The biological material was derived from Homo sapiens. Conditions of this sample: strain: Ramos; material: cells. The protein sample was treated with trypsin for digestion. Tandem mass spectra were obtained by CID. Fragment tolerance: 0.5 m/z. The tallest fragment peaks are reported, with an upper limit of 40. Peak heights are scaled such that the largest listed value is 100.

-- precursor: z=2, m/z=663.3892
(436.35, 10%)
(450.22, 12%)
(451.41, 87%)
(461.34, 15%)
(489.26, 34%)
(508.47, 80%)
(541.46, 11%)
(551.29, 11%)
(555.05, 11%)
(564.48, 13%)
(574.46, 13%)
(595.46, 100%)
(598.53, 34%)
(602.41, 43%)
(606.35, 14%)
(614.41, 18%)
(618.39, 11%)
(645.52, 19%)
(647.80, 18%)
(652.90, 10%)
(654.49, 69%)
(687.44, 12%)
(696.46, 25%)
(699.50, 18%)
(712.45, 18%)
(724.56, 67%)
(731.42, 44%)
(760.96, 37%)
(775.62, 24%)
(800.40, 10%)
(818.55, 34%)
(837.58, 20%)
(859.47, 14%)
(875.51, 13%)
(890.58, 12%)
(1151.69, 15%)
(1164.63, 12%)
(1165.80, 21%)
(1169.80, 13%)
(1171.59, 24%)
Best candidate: LIDFLESGK(+304.21), confident
Modified residues: a TMTpro tag on K9; Precursor mass error: +5.7 ppm; Backbone bonds with an ion: 5 of 8; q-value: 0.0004; Organism: Homo sapiens; Measured neutral mass: 1324.764 Da; Residues the ladder does not order: L1-F4
Fragment annotation: [(595.46, "y3"), (451.41, "y1"), (508.47, "y2"), (654.49, "prec-H2O++"), (724.56, "y4"), (731.42, "b6"), (602.41, "b5"), (818.55, "b7"), (489.26, "b4"), (837.58, "y5"), (461.34, "a4"), (574.46, "a5"), (875.51, "b8"), (800.40, "b7-H2O")]